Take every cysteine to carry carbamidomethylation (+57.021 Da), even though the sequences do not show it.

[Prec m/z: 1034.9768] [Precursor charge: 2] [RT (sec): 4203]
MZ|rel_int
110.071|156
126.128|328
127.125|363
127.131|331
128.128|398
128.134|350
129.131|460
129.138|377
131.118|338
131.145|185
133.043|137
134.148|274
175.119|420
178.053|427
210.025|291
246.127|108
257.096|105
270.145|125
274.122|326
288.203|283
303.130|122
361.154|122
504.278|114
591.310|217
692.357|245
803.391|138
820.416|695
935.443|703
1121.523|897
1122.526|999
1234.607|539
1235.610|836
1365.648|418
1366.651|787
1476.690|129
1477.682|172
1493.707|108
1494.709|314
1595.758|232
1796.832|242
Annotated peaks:
- 175.12: y1
- 288.20: y2
- 504.28: y4
- 591.31: y5
- 692.36: y6
- 820.42: y7
- 935.44: y8
- 1121.52: y9
- 1234.61: y10
- 1365.65: y11
- 1493.71: y12
- 274.12: b2
- 361.15: b3
- 803.39: y7-NH3
- 1476.69: y12-NH3
- 246.13: a2
- 303.13: int. SNT
- 133.04: C(cam) immonium
- 1122.53: y9 M+1
- 1477.68: y12-NH3 M+1
Assignment: LCSNTQMLWDQTSSEIR (0.99)
Calculated mass: 2067.9354 Da | Precursor error: +1.8 ppm | Intensity explained: 50% | Cleavages seen: 13 of 16 | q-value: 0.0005 | Residues the ladder does not order: L1-C2, N4-T5, S14-E15

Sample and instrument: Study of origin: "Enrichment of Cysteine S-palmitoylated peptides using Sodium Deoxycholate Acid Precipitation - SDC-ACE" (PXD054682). Species listed for the study: Acyrthosiphon pisum and Mus musculus. Sample details: material: tissue membrane protein fraction (pooled TMT mix of six tissues); tmt channels: kidney, heart, brain, liver, brown adipose tissue, white adipose tissue (2 replicates each), tissue mixture; extract: SDC-ACE enriched de-palmitoylated peptides; method: TMTpro labelling, high pH RP fractionation, Orbitrap Exploris 480, HCD; fraction: high pH fraction 03. Proteins were subjected to digestion with trypsin. The experiment used HCD for fragmentation.